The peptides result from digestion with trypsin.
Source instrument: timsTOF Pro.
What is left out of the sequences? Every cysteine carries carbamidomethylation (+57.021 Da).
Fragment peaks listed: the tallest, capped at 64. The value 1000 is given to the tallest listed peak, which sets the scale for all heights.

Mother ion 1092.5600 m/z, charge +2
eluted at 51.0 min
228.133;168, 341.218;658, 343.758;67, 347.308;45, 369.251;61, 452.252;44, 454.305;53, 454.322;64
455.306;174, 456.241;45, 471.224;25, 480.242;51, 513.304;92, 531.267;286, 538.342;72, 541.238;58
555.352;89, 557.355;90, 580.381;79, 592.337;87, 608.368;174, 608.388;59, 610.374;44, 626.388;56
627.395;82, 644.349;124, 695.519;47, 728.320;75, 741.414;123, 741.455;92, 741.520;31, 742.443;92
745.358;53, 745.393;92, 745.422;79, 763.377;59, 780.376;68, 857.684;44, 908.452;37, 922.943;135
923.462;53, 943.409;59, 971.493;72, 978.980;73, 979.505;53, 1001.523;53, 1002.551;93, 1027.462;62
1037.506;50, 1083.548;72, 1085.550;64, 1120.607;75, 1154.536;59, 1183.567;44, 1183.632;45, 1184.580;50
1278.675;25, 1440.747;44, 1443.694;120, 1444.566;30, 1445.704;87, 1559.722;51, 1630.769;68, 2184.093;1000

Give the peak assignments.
[(228.133, "b2"), (341.218, "b3"), (454.305, "b4"), (531.267, "y6"), (555.352, "b5"), (608.368, "b6-H2O"), (626.388, "b6"), (644.349, "y7"), (741.414, "b7"), (745.393, "y8"), (908.452, "y9"), (978.980, "y18(2+)"), (1001.523, "b9"), (1083.548, "parent-H2O(2+)"), (1183.567, "y11"), (1184.580, "y11+i"), (1443.694, "y13"), (2184.093, "parent")]

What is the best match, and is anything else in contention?
NIIITADPYFQYTLANGGGR (99%)

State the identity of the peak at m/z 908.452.
Ion y9 is the peak at m/z 908.452: the last 9 residues (YTLANGGGR), charge 1+.

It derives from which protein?
TonB-dependent receptor (CCNA_00210, A0A0H3C4Q2), residues 321 to 340.

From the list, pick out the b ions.
b2, b3, b4, b5, b6, b7 and b9.

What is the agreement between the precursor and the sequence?
The computed m/z is 1092.5578; the error is therefore +2.0 ppm.